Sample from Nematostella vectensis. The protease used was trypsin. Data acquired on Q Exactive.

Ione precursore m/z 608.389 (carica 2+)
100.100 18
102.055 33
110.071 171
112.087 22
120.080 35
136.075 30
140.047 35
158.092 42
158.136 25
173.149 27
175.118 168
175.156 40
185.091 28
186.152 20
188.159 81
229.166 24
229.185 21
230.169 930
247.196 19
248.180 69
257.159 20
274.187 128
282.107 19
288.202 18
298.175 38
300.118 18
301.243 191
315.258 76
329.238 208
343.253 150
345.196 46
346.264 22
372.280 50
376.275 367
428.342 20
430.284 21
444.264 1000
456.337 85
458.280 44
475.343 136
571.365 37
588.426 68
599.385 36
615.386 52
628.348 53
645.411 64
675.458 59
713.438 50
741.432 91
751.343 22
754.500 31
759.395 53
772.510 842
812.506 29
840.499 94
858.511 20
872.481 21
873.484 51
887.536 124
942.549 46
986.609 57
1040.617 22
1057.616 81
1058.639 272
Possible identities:
1. [+229.1629]-VDPSLVK[+229.1629] (99%)
Modifications: a TMT 6/10/11-plex tag on the N-terminus and a TMT 6/10/11-plex tag on K7 | Theoretical neutral mass: 1214.7640 Da | Intensity explained: 65%
Ions assigned:
int(PS): 185.091
cleaved tag: 230.169
int(DPS-H2O): 282.107
int(PSL): 298.175
int(DPS): 300.118
a1: 301.243
b1: 329.238
y1: 376.275
b2: 444.264
y2: 475.343
y3: 588.426
prec-H2O^2: 599.385
b4: 628.348
y4: 675.458
a5: 713.438
b5: 741.432
y5-H2O: 754.500
y5: 772.510
a6: 812.506
b6: 840.499
y6: 887.536